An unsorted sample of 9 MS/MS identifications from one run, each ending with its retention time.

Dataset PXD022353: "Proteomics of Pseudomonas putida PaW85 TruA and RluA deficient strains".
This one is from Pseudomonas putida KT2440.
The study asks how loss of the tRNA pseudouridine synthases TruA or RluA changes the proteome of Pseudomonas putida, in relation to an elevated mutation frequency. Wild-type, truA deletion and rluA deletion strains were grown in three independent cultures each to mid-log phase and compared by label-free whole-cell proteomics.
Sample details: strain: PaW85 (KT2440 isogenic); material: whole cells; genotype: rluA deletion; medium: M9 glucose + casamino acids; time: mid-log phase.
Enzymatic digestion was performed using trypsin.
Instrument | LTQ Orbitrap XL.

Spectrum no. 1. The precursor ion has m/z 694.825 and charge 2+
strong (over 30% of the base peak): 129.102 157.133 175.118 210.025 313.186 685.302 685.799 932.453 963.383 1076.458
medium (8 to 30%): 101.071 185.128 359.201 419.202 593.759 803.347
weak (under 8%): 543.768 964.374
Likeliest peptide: AIQLC(cam)EEGESPR - 99%
Marked peaks: 101.071 is imm. Q | 157.133 is a2+ | 175.118 is y1+ | 185.128 is b2+ | 313.186 is b3+ | 359.201 is y3+ | 593.759 is y10-H2O++ | 803.347 is y7+ | 963.383 is y8+ | 1076.458 is y9+
RT: 80.4 min

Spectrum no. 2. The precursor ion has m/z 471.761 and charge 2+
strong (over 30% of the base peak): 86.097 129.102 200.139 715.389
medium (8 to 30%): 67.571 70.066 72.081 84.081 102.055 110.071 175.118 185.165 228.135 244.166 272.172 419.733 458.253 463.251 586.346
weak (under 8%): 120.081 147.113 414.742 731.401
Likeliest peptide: NLEKWPR - 99%
Marked peaks: 70.066 is imm. P | 84.081 is imm. K-NH3 | 86.097 is imm. L/I | 102.055 is imm. E | 175.118 is y1+ | 200.139 is a2+ | 228.135 is b2+ | 272.172 is y2+ | 414.742 is y6++ | 458.253 is y3+ | 463.251 is precursor-NH3++ | 586.346 is y4+ | 715.389 is y5+
RT: 67.5 min

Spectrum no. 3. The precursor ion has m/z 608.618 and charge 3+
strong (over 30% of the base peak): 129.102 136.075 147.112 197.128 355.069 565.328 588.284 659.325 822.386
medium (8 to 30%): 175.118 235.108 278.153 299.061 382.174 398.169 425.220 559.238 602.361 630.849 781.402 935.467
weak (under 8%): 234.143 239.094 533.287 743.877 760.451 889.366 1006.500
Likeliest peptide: VSEQDMQALYAYFMK - 99%
Marked peaks: 129.102 is y1-H2O+ | 136.075 is imm. Y | 147.112 is y1+ | 235.108 is YA internal | 278.153 is y2+ | 382.174 is AYF internal | 398.169 is YAY internal | 425.220 is y3+ | 559.238 is b5+ | 588.284 is y4+ | 659.325 is y5+ | 822.386 is y6+ | 889.366 is b8+ | 935.467 is y7+ | 1006.500 is y8+
RT: 237.8 min

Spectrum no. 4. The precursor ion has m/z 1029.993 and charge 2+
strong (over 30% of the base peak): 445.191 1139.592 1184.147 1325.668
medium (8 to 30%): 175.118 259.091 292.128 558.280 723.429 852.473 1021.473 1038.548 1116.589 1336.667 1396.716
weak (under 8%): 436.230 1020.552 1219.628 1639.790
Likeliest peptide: YQQNEAWTWEHQALVR - 99%
Marked peaks: 175.118 is y1+ | 292.128 is b2+ | 723.429 is y6+ | 852.473 is y7+ | 1021.473 is precursor-NH3++ | 1038.548 is y8+ | 1139.592 is y9+ | 1325.668 is y10+ | 1396.716 is y11+ | 1639.790 is y13+
RT: 148.5 min

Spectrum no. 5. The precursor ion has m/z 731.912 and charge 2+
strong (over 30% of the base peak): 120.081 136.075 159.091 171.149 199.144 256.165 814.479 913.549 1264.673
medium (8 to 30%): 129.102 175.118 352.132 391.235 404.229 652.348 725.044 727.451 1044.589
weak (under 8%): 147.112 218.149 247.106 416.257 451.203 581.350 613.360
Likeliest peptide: VVGYMVSPLLWAK - 99%
Marked peaks: 129.102 is y1-H2O+ | 136.075 is imm. Y | 147.112 is y1+ | 159.091 is imm. W | 171.149 is a2+ | 199.144 is b2+ | 218.149 is y2+ | 256.165 is b3+ | 352.132 is GYM internal | 404.229 is y3+ | 451.203 is VGYM internal | 727.451 is y6+ | 814.479 is y7+ | 913.549 is y8+ | 1044.589 is y9+ | 1264.673 is y11+
RT: 212.1 min

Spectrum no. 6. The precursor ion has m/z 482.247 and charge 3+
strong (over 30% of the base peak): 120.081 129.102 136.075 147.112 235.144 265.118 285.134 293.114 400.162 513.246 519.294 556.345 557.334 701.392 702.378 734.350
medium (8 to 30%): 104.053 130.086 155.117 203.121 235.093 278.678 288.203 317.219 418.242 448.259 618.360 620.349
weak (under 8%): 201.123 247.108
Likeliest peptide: FHDIPNTTAMAVK - 99%
Marked peaks: 104.053 is imm. M | 120.081 is imm. F | 129.102 is y1-H2O+ | 130.086 is y1-NH3+ | 147.112 is y1+ | 285.134 is b2+ | 317.219 is y3+ | 400.162 is b3+ | 448.259 is y4+ | 513.246 is b4+ | 519.294 is y5+ | 620.349 is y6+
RT: 97.6 min

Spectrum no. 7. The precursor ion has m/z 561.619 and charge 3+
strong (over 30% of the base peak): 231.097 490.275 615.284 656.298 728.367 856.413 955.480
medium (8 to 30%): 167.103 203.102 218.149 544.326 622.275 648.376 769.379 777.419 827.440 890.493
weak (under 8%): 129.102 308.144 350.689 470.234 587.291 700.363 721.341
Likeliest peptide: ERSGNALVSLGEHDAK - 99%
Marked peaks: 129.102 is y1-H2O+ | 218.149 is y2+ | 308.144 is b6++ | 470.234 is y4+ | 587.291 is a6+ | 615.284 is b6+ | 656.298 is y6+ | 728.367 is b7+ | 769.379 is y7+ | 827.440 is b8+ | 856.413 is y8+ | 955.480 is y9+
RT: 75.7 min

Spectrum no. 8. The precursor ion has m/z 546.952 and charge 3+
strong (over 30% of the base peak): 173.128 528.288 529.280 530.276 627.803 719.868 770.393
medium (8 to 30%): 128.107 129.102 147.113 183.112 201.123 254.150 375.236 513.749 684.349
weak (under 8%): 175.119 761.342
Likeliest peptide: VTAIVEHKDANDAQK - 99%
Marked peaks: 129.102 is y1-H2O+ | 147.113 is y1+ | 173.128 is a2+ | 183.112 is b2-H2O+ | 201.123 is b2+ | 254.150 is b3-H2O+ | 513.749 is y9++ | 627.803 is y11++ | 684.349 is y12++ | 719.868 is y13++ | 761.342 is y7+ | 770.393 is y14++
RT: 32.9 min

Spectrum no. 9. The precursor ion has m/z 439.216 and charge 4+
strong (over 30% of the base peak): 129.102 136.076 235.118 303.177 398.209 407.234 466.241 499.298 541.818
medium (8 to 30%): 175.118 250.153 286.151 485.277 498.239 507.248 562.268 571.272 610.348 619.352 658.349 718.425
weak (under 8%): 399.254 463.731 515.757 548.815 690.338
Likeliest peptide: TRDATLHMSQFYQR - 99%
Marked peaks: 136.076 is imm. Y | 175.118 is y1+ | 286.151 is y2-NH3+ | 303.177 is y2+ | 398.209 is b7++ | 463.731 is b8++ | 466.241 is y3+ | 498.239 is b9-H2O++ | 507.248 is b9++ | 562.268 is b10-H2O++ | 571.272 is b10++ | 658.349 is b6+
RT: 97.6 min